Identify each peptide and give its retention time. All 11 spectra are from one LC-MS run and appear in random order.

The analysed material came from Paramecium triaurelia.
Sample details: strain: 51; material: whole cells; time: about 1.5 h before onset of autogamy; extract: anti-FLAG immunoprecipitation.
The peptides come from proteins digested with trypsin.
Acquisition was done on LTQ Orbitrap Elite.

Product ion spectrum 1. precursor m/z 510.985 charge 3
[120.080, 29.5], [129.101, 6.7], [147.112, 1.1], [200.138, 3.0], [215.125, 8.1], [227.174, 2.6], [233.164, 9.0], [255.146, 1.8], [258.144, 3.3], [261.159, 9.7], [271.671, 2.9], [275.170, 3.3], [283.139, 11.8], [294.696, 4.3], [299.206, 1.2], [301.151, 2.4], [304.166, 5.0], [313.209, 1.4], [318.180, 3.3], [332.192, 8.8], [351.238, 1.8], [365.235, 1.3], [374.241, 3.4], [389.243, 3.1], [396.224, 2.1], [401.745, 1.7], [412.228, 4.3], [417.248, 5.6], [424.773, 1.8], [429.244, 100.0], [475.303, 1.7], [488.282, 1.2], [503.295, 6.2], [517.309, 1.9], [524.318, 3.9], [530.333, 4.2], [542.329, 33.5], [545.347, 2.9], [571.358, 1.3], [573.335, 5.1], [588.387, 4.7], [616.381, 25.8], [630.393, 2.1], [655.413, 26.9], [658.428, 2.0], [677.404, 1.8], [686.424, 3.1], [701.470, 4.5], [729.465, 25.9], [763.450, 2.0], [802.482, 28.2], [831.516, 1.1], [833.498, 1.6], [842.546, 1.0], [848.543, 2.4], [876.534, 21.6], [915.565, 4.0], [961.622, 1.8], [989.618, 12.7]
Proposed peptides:
1) AKVGFLLFLLPGQK | 0.99
Assigned peaks:
| m/z | ion |
|---|---|
| 120.080 | Imm-F |
| 129.101 | y1-H2O |
| 147.112 | y1 |
| 200.138 | b2 |
| 215.125 | y4++ |
| 227.174 | LL internal |
| 233.164 | FL-CO internal |
| 258.144 | y2-NH3 |
| 261.159 | FL internal |
| 271.671 | y5++ |
| 275.170 | y2 |
| 283.139 | PGQ internal |
| 299.206 | b3 |
| 304.166 | VGF internal |
| 318.180 | GFL internal |
| 332.192 | y3 |
| 365.235 | b7++ |
| 374.241 | FLL internal |
| 396.224 | LPGQ internal |
| 401.745 | y7++ |
| 417.248 | VGFL internal |
| 429.244 | y4 |
| 475.303 | a5 |
| 503.295 | b5 |
| 542.329 | y5 |
| 588.387 | a6 |
| 616.381 | b6 |
| 655.413 | y6 |
| 701.470 | a7 |
| 729.465 | b7 |
| 802.482 | y7 |
| 848.543 | a8 |
| 876.534 | b8 |
| 915.565 | y8 |
| 961.622 | a9 |
| 989.618 | b9 |
Retention time: 129.1 min

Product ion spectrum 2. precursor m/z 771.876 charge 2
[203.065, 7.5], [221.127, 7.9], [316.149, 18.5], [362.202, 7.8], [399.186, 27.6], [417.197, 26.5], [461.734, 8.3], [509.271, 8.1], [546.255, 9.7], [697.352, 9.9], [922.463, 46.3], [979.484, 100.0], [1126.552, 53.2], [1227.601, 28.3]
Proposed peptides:
1) SDITFGPQSTFTNK | 0.99
Assigned peaks:
| m/z | ion |
|---|---|
| 203.065 | b2 |
| 316.149 | b3 |
| 362.202 | y3 |
| 399.186 | b4-H2O |
| 417.197 | b4 |
| 461.734 | y8++ |
| 509.271 | y4 |
| 546.255 | b5-H2O |
| 697.352 | y6 |
| 922.463 | y8 |
| 979.484 | y9 |
| 1126.552 | y10 |
| 1227.601 | y11 |
Retention time: 70.7 min

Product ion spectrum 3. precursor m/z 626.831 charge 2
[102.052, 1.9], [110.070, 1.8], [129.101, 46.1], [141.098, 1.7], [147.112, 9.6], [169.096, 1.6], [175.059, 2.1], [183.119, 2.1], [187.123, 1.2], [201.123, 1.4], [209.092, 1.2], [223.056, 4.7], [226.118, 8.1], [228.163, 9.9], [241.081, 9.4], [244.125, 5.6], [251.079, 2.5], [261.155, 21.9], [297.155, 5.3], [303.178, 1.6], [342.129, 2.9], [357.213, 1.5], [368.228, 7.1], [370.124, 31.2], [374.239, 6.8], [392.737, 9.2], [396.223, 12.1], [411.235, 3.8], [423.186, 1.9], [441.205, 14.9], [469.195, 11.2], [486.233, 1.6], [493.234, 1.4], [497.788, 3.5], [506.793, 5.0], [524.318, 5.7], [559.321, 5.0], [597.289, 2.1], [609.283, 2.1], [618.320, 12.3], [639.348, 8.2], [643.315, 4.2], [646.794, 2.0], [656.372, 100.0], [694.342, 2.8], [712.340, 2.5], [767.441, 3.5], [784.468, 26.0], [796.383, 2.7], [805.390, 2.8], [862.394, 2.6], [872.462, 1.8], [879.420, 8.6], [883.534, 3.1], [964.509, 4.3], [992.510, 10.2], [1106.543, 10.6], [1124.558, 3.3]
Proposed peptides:
1) [-17.0265]-QEEVKPGQINK | 0.99
Assigned peaks:
| m/z | ion |
|---|---|
| 129.101 | y1-H2O |
| 147.112 | y1 |
| 241.081 | b2 |
| 244.125 | y2-NH3 |
| 261.155 | y2 |
| 342.129 | a3 |
| 357.213 | y3-NH3 |
| 370.124 | b3 |
| 374.239 | y3 |
| 392.737 | y7++ |
| 396.223 | PGQI internal |
| 411.235 | KPGQ internal |
| 469.195 | b4 |
| 497.788 | y9-H2O++ |
| 506.793 | y9++ |
| 559.321 | y5 |
| 597.289 | b5 |
| 618.320 | precursor-NH3++ |
| 639.348 | y6-NH3 |
| 656.372 | y6 |
| 694.342 | b6 |
| 767.441 | y7-NH3 |
| 784.468 | y7 |
| 862.394 | b8-NH3 |
| 879.420 | b8 |
| 883.534 | y8 |
| 964.509 | a9 |
| 992.510 | b9 |
| 1106.543 | b10 |
Retention time: 41.3 min

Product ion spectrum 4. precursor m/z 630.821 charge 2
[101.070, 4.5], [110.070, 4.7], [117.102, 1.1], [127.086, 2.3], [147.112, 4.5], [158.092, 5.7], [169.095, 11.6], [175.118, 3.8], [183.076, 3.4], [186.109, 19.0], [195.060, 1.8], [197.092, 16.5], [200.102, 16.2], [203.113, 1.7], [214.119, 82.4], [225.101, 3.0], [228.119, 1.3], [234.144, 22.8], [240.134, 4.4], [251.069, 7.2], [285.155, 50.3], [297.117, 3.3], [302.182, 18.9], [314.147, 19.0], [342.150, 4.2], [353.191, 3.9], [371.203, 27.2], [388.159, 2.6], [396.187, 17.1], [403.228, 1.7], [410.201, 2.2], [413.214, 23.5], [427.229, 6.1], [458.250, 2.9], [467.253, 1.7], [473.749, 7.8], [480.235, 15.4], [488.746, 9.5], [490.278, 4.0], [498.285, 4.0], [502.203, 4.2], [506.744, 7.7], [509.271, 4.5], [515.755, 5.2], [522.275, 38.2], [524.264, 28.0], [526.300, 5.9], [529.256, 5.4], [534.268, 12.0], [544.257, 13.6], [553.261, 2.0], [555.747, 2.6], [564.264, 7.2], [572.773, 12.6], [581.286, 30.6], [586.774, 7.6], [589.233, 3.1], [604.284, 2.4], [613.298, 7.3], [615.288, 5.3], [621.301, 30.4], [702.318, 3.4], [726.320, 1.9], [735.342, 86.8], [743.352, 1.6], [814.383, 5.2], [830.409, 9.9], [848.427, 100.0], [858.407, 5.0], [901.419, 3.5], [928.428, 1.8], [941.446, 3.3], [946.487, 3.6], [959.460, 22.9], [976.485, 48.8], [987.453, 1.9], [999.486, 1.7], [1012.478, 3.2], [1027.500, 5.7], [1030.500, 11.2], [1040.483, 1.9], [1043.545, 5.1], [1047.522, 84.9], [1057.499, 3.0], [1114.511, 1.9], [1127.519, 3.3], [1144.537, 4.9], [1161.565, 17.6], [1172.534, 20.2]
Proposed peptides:
1) VNAQINSYHSK | 0.99
Assigned peaks:
| m/z | ion |
|---|---|
| 101.070 | Imm-Q |
| 110.070 | Imm-H |
| 147.112 | y1 |
| 197.092 | b2-NH3 |
| 200.102 | AQ internal |
| 214.119 | b2 |
| 234.144 | y2 |
| 285.155 | b3 |
| 314.147 | NAQ internal |
| 353.191 | y3-H2O |
| 371.203 | y3 |
| 388.159 | SYH internal |
| 396.187 | b4-NH3 |
| 413.214 | b4 |
| 427.229 | NAQI internal |
| 480.235 | y8-NH3++ |
| 488.746 | y8++ |
| 502.203 | NSYH internal |
| 509.271 | b5-NH3 |
| 515.755 | y9-NH3++ |
| 524.264 | y9++ |
| 526.300 | b5 |
| 534.268 | y4 |
| 572.773 | y10-NH3++ |
| 581.286 | y10++ |
| 621.301 | y5 |
| 735.342 | y6 |
| 830.409 | y7-H2O |
| 848.427 | y7 |
| 959.460 | y8-NH3 |
| 976.485 | y8 |
| 1027.500 | b9 |
| 1030.500 | y9-NH3 |
| 1047.522 | y9 |
| 1144.537 | y10-NH3 |
| 1161.565 | y10 |
Retention time: 34.3 min

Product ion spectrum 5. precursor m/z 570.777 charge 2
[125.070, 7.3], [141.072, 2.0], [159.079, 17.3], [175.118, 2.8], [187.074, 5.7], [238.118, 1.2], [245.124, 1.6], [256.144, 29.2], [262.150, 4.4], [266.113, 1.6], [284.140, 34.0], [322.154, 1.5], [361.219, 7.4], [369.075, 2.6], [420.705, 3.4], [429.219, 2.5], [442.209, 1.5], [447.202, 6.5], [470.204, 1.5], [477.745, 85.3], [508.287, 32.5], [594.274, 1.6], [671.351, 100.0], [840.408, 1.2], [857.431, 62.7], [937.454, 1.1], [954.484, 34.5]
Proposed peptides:
1) DAPWYFVSR | 0.99
Assigned peaks:
| m/z | ion |
|---|---|
| 159.079 | a2 |
| 175.118 | y1 |
| 187.074 | b2 |
| 245.124 | y2-NH3 |
| 256.144 | PW-CO internal |
| 262.150 | y2 |
| 266.113 | b3-H2O |
| 284.140 | PW internal |
| 361.219 | y3 |
| 420.705 | y6-NH3++ |
| 429.219 | y6++ |
| 442.209 | a4 |
| 447.202 | PWY internal |
| 470.204 | b4 |
| 477.745 | y7++ |
| 508.287 | y4 |
| 594.274 | PWYF internal |
| 671.351 | y5 |
| 840.408 | y6-NH3 |
| 857.431 | y6 |
| 937.454 | y7-NH3 |
| 954.484 | y7 |
Retention time: 93.0 min

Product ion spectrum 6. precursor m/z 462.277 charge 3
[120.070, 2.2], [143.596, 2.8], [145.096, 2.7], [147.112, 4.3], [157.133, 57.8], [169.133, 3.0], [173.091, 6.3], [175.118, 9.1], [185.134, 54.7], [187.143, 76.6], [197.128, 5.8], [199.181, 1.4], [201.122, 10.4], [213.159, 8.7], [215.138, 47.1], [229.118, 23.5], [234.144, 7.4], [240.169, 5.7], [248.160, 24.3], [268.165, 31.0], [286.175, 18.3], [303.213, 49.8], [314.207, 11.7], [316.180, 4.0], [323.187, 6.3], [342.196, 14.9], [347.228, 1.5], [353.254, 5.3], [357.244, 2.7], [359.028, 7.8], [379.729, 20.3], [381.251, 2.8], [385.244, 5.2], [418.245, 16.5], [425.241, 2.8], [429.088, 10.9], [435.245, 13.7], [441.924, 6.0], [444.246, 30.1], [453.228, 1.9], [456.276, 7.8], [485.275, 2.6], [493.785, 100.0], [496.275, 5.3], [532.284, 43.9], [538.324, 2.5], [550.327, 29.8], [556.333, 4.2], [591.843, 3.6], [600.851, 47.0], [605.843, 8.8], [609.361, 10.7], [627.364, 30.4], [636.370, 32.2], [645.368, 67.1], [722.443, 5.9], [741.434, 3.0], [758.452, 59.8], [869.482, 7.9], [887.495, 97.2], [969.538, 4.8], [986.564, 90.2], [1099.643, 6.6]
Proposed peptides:
1) LATIVEILNDKR | 0.99
Assigned peaks:
| m/z | ion |
|---|---|
| 143.596 | y2-NH3++ |
| 145.096 | AT-CO internal |
| 157.133 | a2 |
| 173.091 | AT internal |
| 175.118 | y1 |
| 187.143 | TI-CO internal |
| 197.128 | TI-H2O internal |
| 201.122 | VE-CO internal |
| 213.159 | IV internal |
| 215.138 | TI internal |
| 229.118 | VE internal |
| 268.165 | b3-H2O |
| 286.175 | b3 |
| 303.213 | y2 |
| 314.207 | TIV internal |
| 323.187 | y5++ |
| 379.729 | y6++ |
| 381.251 | b4-H2O |
| 385.244 | ATIV internal |
| 418.245 | y3 |
| 435.245 | y7-H2O++ |
| 444.246 | y7++ |
| 456.276 | precursor-H2O+++ |
| 485.275 | y8-NH3++ |
| 493.785 | y8++ |
| 532.284 | y4 |
| 550.327 | y9++ |
| 591.843 | y10-H2O++ |
| 600.851 | y10++ |
| 609.361 | b6-H2O |
| 627.364 | b6 |
| 636.370 | y11++ |
| 645.368 | y5 |
| 722.443 | b7-H2O |
| 758.452 | y6 |
| 869.482 | y7-H2O |
| 887.495 | y7 |
| 969.538 | y8-NH3 |
| 986.564 | y8 |
| 1099.643 | y9 |
Retention time: 90.8 min

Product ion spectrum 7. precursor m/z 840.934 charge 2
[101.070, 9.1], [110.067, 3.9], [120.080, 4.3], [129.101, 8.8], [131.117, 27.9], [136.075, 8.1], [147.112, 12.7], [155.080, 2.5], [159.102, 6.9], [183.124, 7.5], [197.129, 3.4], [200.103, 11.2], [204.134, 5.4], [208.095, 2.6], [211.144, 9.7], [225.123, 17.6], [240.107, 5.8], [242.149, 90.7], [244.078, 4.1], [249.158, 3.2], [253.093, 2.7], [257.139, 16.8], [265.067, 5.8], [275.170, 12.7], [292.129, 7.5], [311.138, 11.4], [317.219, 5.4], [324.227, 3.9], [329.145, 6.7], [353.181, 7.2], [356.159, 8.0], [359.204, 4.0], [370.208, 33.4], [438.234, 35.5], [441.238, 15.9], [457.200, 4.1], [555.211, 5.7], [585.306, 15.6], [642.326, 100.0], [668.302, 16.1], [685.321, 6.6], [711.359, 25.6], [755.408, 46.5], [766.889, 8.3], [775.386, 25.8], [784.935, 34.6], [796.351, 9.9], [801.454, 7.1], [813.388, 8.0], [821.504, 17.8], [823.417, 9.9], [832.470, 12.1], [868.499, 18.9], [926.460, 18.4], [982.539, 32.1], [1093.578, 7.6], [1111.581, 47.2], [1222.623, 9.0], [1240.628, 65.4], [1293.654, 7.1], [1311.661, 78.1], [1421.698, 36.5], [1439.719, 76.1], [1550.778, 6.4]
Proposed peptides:
1) LQQAEENLIGFYQK | 0.99
Assigned peaks:
| m/z | ion |
|---|---|
| 101.070 | Imm-Q |
| 120.080 | Imm-F |
| 129.101 | y1-H2O |
| 136.075 | Imm-Y |
| 147.112 | y1 |
| 200.103 | QA internal |
| 225.123 | b2-NH3 |
| 242.149 | b2 |
| 275.170 | y2 |
| 292.129 | YQ internal |
| 311.138 | FY internal |
| 329.145 | QAE internal |
| 353.181 | b3-NH3 |
| 370.208 | b3 |
| 438.234 | y3 |
| 585.306 | y4 |
| 642.326 | y5 |
| 711.359 | y12-H2O++ |
| 755.408 | y6 |
| 775.386 | y13-H2O++ |
| 796.351 | b7-NH3 |
| 813.388 | b7 |
| 868.499 | y7 |
| 926.460 | b8 |
| 982.539 | y8 |
| 1093.578 | y9-H2O |
| 1111.581 | y9 |
| 1222.623 | y10-H2O |
| 1240.628 | y10 |
| 1293.654 | y11-H2O |
| 1311.661 | y11 |
| 1421.698 | y12-H2O |
| 1439.719 | y12 |
Retention time: 85.8 min

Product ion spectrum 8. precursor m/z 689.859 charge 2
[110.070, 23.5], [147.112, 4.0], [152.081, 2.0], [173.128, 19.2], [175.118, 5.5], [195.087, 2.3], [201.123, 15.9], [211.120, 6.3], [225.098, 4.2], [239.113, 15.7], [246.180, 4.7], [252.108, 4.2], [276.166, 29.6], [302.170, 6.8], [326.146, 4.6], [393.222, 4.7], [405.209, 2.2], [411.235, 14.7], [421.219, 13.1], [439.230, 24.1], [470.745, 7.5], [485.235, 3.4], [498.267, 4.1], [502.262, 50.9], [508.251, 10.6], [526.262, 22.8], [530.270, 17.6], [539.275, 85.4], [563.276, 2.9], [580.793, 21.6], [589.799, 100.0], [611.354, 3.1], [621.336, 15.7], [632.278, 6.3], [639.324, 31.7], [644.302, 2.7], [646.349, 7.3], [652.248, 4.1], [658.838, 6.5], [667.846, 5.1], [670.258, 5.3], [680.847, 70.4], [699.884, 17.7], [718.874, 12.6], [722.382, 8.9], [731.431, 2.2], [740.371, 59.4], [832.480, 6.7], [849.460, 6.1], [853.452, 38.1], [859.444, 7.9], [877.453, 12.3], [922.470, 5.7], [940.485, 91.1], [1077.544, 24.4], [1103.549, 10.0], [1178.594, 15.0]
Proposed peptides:
1) SITHSITHPETR | 0.99
Assigned peaks:
| m/z | ion |
|---|---|
| 110.070 | Imm-H |
| 173.128 | a2 |
| 175.118 | y1 |
| 201.123 | b2 |
| 211.120 | TH-CO internal |
| 225.098 | HS internal |
| 239.113 | TH internal |
| 276.166 | y2 |
| 302.170 | b3 |
| 326.146 | THS internal |
| 405.209 | y3 |
| 411.235 | a4 |
| 421.219 | b4-H2O |
| 439.230 | b4 |
| 470.745 | y8++ |
| 485.235 | y4-NH3 |
| 498.267 | a5 |
| 502.262 | y4 |
| 508.251 | b5-H2O |
| 526.262 | b5 |
| 530.270 | y9-H2O++ |
| 539.275 | y9++ |
| 580.793 | y10-H2O++ |
| 589.799 | y10++ |
| 621.336 | b6-H2O |
| 639.324 | y5 |
| 680.847 | precursor-H2O++ |
| 722.382 | b7-H2O |
| 740.371 | y6 |
| 849.460 | a8 |
| 853.452 | y7 |
| 859.444 | b8-H2O |
| 877.453 | b8 |
| 922.470 | y8-H2O |
| 940.485 | y8 |
| 1077.544 | y9 |
| 1103.549 | b10 |
| 1178.594 | y10 |
Retention time: 35.9 min

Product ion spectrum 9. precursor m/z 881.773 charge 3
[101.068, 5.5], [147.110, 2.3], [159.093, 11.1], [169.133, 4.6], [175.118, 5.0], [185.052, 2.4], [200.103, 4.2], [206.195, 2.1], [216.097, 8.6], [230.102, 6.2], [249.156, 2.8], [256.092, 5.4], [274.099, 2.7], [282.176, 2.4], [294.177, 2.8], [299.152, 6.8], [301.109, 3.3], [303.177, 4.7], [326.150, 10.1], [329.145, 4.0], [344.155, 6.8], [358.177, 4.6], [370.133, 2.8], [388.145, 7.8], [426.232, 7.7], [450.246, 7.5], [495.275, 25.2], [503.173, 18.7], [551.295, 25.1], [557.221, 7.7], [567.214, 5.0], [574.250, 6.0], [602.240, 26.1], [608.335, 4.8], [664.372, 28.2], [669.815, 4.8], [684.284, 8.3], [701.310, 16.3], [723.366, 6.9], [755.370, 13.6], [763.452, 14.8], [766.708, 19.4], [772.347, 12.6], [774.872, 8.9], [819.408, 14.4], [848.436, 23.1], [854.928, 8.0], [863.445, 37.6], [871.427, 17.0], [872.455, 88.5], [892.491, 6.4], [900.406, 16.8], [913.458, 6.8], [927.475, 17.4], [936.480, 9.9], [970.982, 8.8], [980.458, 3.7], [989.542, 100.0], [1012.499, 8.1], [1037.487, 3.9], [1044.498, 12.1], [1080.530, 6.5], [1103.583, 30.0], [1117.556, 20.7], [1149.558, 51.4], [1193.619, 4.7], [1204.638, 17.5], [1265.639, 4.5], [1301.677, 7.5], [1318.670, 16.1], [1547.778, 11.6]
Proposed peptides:
1) DSANDVVAQPVTQNTNPEVITFQR | 0.99
Assigned peaks:
| m/z | ion |
|---|---|
| 175.118 | y1 |
| 200.103 | AQ internal |
| 216.097 | NT internal |
| 256.092 | b3-H2O |
| 274.099 | b3 |
| 303.177 | y2 |
| 329.145 | NDV internal |
| 344.155 | TQN internal |
| 370.133 | b4-H2O |
| 388.145 | b4 |
| 426.232 | QPVT internal |
| 450.246 | y3 |
| 495.275 | y8++ |
| 503.173 | b5 |
| 551.295 | y4 |
| 574.250 | a6 |
| 602.240 | b6 |
| 664.372 | y5 |
| 684.284 | b7-NH3 |
| 701.310 | b7 |
| 763.452 | y6 |
| 772.347 | b8 |
| 863.445 | y15-H2O++ |
| 872.455 | y15++ |
| 892.491 | y7 |
| 900.406 | b9 |
| 927.475 | y16-H2O++ |
| 936.480 | y16++ |
| 989.542 | y8 |
| 1103.583 | y9 |
| 1204.638 | y10 |
| 1318.670 | y11 |
| 1547.778 | y13 |
Retention time: 86.4 min

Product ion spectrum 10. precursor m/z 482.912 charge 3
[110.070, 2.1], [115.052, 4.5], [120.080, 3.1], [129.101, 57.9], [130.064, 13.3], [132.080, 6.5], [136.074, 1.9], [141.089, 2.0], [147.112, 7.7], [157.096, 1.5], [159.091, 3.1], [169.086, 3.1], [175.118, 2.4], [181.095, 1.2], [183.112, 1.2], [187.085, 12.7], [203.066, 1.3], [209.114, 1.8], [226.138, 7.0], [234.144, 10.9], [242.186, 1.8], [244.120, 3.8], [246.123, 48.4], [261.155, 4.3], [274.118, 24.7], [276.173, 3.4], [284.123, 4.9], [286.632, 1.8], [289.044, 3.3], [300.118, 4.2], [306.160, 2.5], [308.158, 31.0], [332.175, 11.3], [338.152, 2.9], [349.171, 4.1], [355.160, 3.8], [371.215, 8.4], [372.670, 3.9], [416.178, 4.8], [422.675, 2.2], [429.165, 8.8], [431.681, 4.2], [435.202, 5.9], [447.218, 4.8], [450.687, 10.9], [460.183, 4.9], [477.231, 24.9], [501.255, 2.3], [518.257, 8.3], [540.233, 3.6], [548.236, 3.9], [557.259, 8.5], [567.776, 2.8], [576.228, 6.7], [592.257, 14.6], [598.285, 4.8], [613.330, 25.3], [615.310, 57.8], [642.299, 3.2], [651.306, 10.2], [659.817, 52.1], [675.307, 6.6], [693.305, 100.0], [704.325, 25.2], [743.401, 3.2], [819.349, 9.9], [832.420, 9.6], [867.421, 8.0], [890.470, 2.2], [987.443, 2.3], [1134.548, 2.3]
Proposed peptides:
1) KPSDEFKPADANK | 0.99
Assigned peaks:
| m/z | ion |
|---|---|
| 120.080 | Imm-F |
| 129.101 | y1-H2O |
| 147.112 | y1 |
| 157.096 | b3++ |
| 261.155 | y2 |
| 284.123 | PAD internal |
| 300.118 | PSD internal |
| 308.158 | y6++ |
| 355.160 | PADA internal |
| 447.218 | y4 |
| 477.231 | precursor-NH3+++ |
| 501.255 | y9-H2O++ |
| 518.257 | y5 |
| 540.233 | b5-NH3 |
| 557.259 | b5 |
| 567.776 | y10++ |
| 576.228 | PSDEF internal |
| 598.285 | y6-NH3 |
| 615.310 | y6 |
| 642.299 | b12-NH3++ |
| 651.306 | y12-NH3++ |
| 659.817 | y12++ |
| 704.325 | b6 |
| 743.401 | y7 |
| 832.420 | b7 |
| 890.470 | y8 |
| 1134.548 | y10 |
Retention time: 34.0 min

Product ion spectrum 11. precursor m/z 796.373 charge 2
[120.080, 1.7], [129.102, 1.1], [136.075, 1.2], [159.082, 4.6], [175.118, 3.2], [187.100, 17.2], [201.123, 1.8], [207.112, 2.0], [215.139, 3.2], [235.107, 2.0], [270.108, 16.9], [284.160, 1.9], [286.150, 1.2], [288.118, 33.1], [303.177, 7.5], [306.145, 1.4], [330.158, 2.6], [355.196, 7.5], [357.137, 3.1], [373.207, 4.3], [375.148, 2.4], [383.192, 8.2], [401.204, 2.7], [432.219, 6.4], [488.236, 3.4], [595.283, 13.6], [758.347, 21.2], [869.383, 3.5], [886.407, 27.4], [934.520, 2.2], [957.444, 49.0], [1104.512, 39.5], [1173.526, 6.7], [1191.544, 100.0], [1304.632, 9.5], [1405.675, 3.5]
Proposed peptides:
1) GETISFAQYYEQR | 0.99
Assigned peaks:
| m/z | ion |
|---|---|
| 120.080 | Imm-F |
| 136.075 | Imm-Y |
| 175.118 | y1 |
| 201.123 | IS internal |
| 207.112 | SF-CO internal |
| 215.139 | TI internal |
| 235.107 | SF internal |
| 270.108 | b3-H2O |
| 286.150 | y2-NH3 |
| 288.118 | b3 |
| 303.177 | y2 |
| 306.145 | SFA internal |
| 373.207 | a4 |
| 383.192 | b4-H2O |
| 401.204 | b4 |
| 432.219 | y3 |
| 488.236 | b5 |
| 595.283 | y4 |
| 758.347 | y5 |
| 869.383 | y6-NH3 |
| 886.407 | y6 |
| 957.444 | y7 |
| 1104.512 | y8 |
| 1173.526 | y9-H2O |
| 1191.544 | y9 |
| 1304.632 | y10 |
| 1405.675 | y11 |
Retention time: 100.3 min